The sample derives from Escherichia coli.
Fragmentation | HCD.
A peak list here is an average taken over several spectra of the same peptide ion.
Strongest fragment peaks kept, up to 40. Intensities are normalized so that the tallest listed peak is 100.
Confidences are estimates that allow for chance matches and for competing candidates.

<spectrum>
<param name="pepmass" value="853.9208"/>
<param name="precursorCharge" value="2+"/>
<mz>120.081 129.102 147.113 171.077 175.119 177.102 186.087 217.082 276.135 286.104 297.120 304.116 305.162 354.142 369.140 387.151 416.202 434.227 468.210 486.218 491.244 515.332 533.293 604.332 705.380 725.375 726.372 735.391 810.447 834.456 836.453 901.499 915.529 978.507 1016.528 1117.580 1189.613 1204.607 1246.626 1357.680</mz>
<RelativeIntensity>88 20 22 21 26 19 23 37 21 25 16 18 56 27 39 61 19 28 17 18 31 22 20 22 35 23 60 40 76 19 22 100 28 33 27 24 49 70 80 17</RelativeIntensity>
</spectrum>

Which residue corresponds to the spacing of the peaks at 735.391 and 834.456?
The interval measures 99.065 and matches valine (V), residue mass 99.068.

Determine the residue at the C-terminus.
K, lysine.

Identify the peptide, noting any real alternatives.
AGGFQGPNGSVTTVESAK
Reliability: 99%

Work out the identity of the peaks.
- immonium F, 120.08
- y13, 1246.63
- y12, 1189.61
- y7, 735.39
- y10, 978.51
- y4, 434.23
- b3, 186.09
- y1, 147.11
- y5, 533.29
- y1-H2O, 129.10
- y8, 834.46